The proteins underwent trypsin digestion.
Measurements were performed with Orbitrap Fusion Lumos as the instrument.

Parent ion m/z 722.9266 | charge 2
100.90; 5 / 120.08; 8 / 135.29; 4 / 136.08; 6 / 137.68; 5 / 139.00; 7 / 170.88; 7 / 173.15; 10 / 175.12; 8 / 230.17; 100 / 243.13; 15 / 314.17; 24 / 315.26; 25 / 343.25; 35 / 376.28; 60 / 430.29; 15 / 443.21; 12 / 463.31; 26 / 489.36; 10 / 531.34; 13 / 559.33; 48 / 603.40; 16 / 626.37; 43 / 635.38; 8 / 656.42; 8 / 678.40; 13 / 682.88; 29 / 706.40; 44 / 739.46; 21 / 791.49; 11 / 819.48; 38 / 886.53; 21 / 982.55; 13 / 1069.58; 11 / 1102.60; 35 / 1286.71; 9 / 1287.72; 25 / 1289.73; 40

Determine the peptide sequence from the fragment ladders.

The precursor ion (m/z 722.9266, charge 2+) has a neutral mass of 1443.839 Da.

y-ion ladder, read starting at the C-terminus, from H2O plus a proton (19.018):
y1 376.28: +357.26 = K(+229.16)
y2 463.31: +87.03 = S
y3 626.37: +163.06 = Y
y4 739.46: +113.09 = L/I
y5 886.53: +147.07 = F
y7 1102.60: +216.07 = tentatively D + T, or E + S, order unknown
Intact peptide (MH+) less the final y ion: 342.25 = L/I with the terminal +229.16

From a start of one proton (1.007), the b ions read from the N-terminal end:
b1 343.25: +342.24 = L/I with the terminal +229.16
b2 430.29: +87.04 = S
b3 559.33: +129.04 = E
b4 706.40: +147.07 = F
b5 819.48: +113.08 = L/I
b6 982.55: +163.07 = Y
b7 1069.58: +87.03 = S
From the last b ion to the whole peptide (MH+ - H2O): 357.26 = K(+229.16)

Sequence matched: [TMT6plex]-LSEFIYSK[TMT6plex] (theoretical mass 1443.838 Da). These steps cannot tell L from I.

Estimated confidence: 99%
Ion assignments:
- 120.08: imm(F)
- 136.08: imm(Y)
- 230.17: intact tag
- 315.26: a1
- 343.25: b1
- 376.28: y1
- 430.29: b2
- 463.31: y2
- 531.34: a3
- 559.33: b3
- 626.37: y3
- 678.40: a4
- 706.40: b4
- 739.46: y4
- 819.48: b5
- 886.53: y5
- 982.55: b6
- 1069.58: b7
- 1102.60: y7